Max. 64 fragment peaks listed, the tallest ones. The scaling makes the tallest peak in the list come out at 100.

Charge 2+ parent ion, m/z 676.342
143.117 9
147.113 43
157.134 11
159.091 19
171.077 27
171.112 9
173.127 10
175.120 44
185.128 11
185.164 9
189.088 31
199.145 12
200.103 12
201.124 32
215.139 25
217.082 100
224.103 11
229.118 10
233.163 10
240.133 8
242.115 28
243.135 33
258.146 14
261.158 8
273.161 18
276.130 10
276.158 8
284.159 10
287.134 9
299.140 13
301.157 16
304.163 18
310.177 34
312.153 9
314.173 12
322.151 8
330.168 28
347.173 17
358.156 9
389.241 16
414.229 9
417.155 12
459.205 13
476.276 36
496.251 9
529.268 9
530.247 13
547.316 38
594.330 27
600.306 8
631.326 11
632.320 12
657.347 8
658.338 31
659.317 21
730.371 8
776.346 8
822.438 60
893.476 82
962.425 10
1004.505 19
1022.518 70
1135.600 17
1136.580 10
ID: TDIEAFQASLEK, 99%
Formula: C59H94N14O22; Theoretical neutral mass: 1350.6667 Da; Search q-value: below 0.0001; Neutral mass: 1350.669 Da; Order not shown by the fragments: T1-D2, F6-Q7
Marked peaks: 217.082 -> b2 | 893.476 -> y8 | 1022.518 -> y9 | 822.438 -> y7 | 147.113 -> y1 | 547.316 -> y5 | 476.276 -> y4 | 243.135 -> int. IE | 201.124 -> int. SL | 189.088 -> a2 | 658.338 -> y6-NH3 | 330.168 -> b3 | 215.139 -> int. IE-CO | 1004.505 -> y9-H2O | 347.173 -> int. AFQ | 1135.600 -> y10 | 389.241 -> y3 | 258.146 -> y2-H2O | 459.205 -> b4 | 530.247 -> b5 | 314.173 -> int. IEA | 200.103 -> int. QA | 173.127 -> int. SL-CO | 229.118 -> int. DI | 287.134 -> int. QAS | 312.153 -> b3-H2O | 276.158 -> y2

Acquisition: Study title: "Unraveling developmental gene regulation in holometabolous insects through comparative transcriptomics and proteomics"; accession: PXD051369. Source species: Bombyx mori. Conditions of this sample: material: whole animal; time: pupa, day 3 post-pupation; stage: pupa. The proteins underwent trypsin digestion. Run on Orbitrap Exploris 480, fragmented with HCD.